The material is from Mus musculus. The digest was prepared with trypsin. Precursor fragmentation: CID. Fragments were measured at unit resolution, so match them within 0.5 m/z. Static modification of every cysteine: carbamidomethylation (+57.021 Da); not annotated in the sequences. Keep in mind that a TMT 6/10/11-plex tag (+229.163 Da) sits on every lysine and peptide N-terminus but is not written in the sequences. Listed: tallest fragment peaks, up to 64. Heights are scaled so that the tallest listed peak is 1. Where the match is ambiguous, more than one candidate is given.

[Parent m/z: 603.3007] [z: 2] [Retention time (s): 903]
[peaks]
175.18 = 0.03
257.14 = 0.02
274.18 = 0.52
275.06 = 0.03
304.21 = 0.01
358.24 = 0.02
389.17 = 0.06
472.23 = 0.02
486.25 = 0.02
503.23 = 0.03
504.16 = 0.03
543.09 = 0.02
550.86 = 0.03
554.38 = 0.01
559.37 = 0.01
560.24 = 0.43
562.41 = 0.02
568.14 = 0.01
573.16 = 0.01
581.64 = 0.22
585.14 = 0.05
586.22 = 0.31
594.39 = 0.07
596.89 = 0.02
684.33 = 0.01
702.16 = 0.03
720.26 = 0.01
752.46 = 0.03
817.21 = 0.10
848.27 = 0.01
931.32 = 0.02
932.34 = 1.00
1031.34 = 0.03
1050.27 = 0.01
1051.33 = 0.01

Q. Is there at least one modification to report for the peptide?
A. None to report.

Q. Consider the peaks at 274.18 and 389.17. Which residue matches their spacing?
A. The separation is 114.99, consistent with aspartate (D) at residue mass 115.03.

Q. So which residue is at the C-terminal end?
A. The residue is arginine (R).

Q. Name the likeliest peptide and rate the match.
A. QQSEDDVR
Confidence: confident, 99%
Lower-ranked matches: none found

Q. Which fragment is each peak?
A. y(1) = 175.18, y(2)-NH3 = 257.14, y(2) = 274.18, y(3) = 389.17, prec-H2O++ = 594.39, b(5) = 817.21, b(6) = 932.34, b(7) = 1031.34